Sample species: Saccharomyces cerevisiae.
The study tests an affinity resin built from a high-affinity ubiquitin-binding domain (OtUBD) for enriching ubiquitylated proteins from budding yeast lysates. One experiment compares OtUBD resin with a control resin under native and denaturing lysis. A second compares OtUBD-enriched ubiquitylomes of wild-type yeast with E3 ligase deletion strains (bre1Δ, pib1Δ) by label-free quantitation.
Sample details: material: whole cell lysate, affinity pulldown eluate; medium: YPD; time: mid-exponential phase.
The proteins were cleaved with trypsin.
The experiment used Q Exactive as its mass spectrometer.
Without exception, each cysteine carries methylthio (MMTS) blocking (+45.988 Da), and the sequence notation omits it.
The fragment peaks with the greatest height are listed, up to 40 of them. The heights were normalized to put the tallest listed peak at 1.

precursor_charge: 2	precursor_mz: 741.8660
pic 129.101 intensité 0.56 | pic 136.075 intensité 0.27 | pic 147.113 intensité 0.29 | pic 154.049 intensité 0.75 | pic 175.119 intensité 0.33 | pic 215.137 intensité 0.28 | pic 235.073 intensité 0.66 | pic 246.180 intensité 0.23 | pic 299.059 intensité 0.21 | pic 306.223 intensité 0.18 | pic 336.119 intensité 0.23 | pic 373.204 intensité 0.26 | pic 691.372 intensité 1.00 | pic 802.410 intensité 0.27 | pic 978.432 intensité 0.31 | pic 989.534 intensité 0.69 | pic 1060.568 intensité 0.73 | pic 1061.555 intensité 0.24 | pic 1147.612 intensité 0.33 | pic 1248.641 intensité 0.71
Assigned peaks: y1-H2O+ (129.101), immonium Y (136.075), y1+ (147.113), b2+ (235.073), y2+ (246.180), b3+ (336.119), y6+ (691.372), y7-NH3+ (802.410), y9+ (989.534), y10+ (1060.568), y11+ (1147.612), y12+ (1248.641)
Ranking:
  SM(+15.99)TSAGLQGPQYVK	0.99
Formula: C63H103N17O22S
Bonds covered: 7 of 13
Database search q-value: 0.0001
Neutral mass: 1481.717 Da